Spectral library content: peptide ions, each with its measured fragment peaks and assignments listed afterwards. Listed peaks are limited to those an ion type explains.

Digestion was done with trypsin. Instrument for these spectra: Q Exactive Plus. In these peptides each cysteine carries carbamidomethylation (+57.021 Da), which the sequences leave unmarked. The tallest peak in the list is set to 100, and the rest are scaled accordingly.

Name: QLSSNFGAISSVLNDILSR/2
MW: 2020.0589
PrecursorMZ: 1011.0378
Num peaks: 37
175.118 5 y1
214.153 14 a2
225.122 3 b2-NH3
242.147 11 b2
262.148 10 y2
289.112 3 int SSN
311.171 2 b3-H2O
312.153 5 b3-NH3
329.179 5 b3
375.231 10 y3
398.198 3 b4-H2O
488.316 8 y4
512.242 5 b5-H2O
513.229 6 b5-NH3
530.254 3 b5
603.340 5 y5
659.306 6 b6-H2O
660.293 26 b6-NH3
677.321 5 b6
717.386 11 y6
777.383 3 a8
788.352 15 b8-NH3
805.381 4 b8
830.465 24 y7
900.450 3 b9-H2O
901.437 5 b9-NH3
918.464 3 b9
929.531 10 y8
1016.564 30 y9
1103.596 100 y10
1216.678 54 y11
1287.714 24 y12
1344.737 85 y13
1491.800 37 y14
1605.854 12 y15
1692.869 10 y16
1779.905 32 y17
Estimated confidence: near certain, 99%